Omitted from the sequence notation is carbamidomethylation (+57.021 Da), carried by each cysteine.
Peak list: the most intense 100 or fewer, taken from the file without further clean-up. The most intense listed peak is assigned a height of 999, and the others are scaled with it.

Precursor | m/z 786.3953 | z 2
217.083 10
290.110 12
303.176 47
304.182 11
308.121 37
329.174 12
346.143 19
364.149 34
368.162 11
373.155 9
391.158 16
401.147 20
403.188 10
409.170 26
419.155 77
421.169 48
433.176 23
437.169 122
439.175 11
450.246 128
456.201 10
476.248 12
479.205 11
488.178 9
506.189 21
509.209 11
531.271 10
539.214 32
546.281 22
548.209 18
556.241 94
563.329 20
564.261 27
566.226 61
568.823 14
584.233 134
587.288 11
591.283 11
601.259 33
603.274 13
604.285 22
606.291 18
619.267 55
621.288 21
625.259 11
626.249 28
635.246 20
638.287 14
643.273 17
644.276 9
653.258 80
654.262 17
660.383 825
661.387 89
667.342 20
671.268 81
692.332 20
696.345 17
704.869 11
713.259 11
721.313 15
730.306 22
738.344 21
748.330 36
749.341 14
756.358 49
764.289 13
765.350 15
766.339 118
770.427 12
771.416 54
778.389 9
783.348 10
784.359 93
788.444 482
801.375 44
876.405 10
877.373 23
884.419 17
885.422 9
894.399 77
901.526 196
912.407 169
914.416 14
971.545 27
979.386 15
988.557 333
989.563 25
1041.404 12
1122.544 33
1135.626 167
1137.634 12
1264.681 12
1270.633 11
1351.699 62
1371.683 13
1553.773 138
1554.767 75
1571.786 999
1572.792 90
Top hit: YGSEFSIQPIFQR
ID confidence: confident
Modifications: none; Formula: C73H106N18O21; Calculated monoisotopic mass: 1570.7780 Da; Precursor mass error: -1.2 ppm; Share of listed intensity explained: 82%; Backbone bonds with an ion: 11 of 12; Protein match: Calcineurin-like phosphoesterase (SAMN05444388_102505, A0A1M5JGP1); Protein positions: 1017-1029
Explained peaks:
303.176: y2 +QR
450.246: y3 +F
563.329: y4 +I
660.383: y5 +P
788.444: y6 +Q
901.526: y7 +I
988.557: y8 +S
1135.626: y9 +F
1264.681: y10 +E
1351.699: y11 +S
704.869: y12²⁺ +G
308.121: b3 +YGS
437.169: b4 +E
584.233: b5 +F
671.268: b6 +S
784.359: b7 +I
912.407: b8 +Q
1122.544: b10 +PI
771.416: y6-NH3
971.545: y8-NH3
667.342: y11-H2O²⁺
696.345: y12-NH3²⁺
290.110: b3-H2O
419.155: b4-H2O
566.226: b5-H2O
653.258: b6-H2O
766.339: b7-H2O
894.399: b8-H2O
409.170: a4
556.241: a5
643.273: a6
756.358: a7
884.419: a8
1571.786: precursor
217.083: internal-SE
364.149: internal-SEF
421.169: internal-GSEF
476.248: internal-FSIQ
304.182: y2 13C
644.276: a6 13C
654.262: b6-H2O 13C
661.387: y5 13C
885.422: a8 13C
989.563: y8 13C
1572.792: precursor 13C

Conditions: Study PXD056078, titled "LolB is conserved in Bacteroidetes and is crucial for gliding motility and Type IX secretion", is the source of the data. The sample was obtained from Flavobacterium johnsoniae. Protein digestion was performed with trypsin. These spectra were measured on timsTOF Pro.